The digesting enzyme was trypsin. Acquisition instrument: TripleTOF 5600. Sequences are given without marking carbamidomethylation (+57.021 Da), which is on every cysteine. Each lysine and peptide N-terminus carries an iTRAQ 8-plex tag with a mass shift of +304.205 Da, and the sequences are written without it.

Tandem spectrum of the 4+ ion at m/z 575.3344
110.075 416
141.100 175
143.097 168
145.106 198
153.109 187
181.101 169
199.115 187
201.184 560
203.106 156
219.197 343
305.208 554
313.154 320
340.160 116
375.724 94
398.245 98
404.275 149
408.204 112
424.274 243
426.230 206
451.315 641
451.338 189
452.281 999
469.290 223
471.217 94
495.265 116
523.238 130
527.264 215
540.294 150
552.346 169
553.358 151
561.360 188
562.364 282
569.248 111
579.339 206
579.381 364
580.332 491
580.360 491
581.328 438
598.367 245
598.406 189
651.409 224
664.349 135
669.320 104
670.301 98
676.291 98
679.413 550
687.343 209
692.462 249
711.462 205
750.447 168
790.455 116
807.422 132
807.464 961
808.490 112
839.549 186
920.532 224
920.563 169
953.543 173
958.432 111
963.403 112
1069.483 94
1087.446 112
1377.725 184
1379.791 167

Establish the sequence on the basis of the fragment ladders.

For the precursor at m/z 575.3344 in charge state 4+, the neutral mass is 2297.308 Da.

Take water plus a proton (19.018) as the start and read the y series from the C-terminus:
y1 451.315: +432.297 = K(+304.21)
y2 579.381: +128.066 = Q
y3 692.462: +113.081 = L/I
Step from the last y ion to MH+: 1605.85 = unidentified residues

From a start of one proton (1.007), the b ions read from the N-terminal end:
b1 452.281: +451.274 = F with the terminal +304.21
b2 580.332: +128.051 = Q
b3 679.413: +99.081 = V
b4 750.447: +71.034 = A
b5 807.464: +57.017 = G
b6 920.563: +113.099 = L/I

b 920.563 plus y 692.462 differs from the neutral mass plus two protons by 686.30 = unidentified residues

Partial sequence: FQVAGL{686.30}LQK. Mass does not tell L from I, so L stands for either.

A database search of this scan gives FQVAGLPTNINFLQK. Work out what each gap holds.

686.30: PTNINF, 686.339 by calculation
Peptide mass: 2297.336 Da (calculated).

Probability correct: 99%
Marked peaks:
- 313.154: int(PTN)
- 451.315: y1
- 452.281: b1
- 552.346: a2
- 579.381: y2
- 580.332: b2
- 651.409: a3
- 679.413: b3
- 687.343: int(PTNINF)
- 692.462: y3
- 750.447: b4
- 790.455: b5-17
- 807.464: b5
- 920.563: b6